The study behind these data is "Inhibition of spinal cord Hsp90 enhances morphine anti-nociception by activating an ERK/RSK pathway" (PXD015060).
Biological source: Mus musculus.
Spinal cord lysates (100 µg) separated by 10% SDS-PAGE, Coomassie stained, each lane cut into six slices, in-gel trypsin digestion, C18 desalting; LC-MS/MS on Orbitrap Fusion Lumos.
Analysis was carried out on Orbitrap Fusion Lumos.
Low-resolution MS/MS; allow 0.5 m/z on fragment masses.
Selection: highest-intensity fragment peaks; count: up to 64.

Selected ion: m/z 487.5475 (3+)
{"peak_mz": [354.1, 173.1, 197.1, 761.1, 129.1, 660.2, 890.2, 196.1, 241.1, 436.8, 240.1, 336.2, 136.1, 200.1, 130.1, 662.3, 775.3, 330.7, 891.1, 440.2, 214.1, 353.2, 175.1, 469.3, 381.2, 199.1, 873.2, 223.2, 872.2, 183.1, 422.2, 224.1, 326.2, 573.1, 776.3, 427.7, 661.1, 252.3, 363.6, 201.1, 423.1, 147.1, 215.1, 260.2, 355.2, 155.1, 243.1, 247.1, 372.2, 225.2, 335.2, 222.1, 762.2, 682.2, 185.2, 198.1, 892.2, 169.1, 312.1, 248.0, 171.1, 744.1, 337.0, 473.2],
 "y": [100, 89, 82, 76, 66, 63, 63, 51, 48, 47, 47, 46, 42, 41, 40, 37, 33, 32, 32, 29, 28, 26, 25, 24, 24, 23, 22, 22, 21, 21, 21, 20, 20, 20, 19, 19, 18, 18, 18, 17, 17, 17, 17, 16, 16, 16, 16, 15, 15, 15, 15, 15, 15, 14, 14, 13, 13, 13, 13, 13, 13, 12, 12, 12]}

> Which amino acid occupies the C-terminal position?
Lysine [K].

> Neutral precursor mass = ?
Subtract 1.00728 from the m/z and multiply the result by 3: 1459.621 Da.

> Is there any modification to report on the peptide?
Yes, list phosphorylation on S8.

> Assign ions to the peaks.
147.1 (y1), 336.2 (y5²⁺), 473.2 (b4), 129.1 (y1-H2O), 330.7 (y6-H3PO4²⁺)

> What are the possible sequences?
DLMIETSS(+79.97)EIDK (probable); else DLMIETS(+79.97)SEIDK (outside chance)
Positional isomers that this scan does not fully resolve.

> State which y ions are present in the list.
y1 and y5.

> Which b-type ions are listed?
b4.

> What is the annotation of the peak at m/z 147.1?
Assignment for m/z 147.1: y1, i.e. the last residue (K), charge 1+.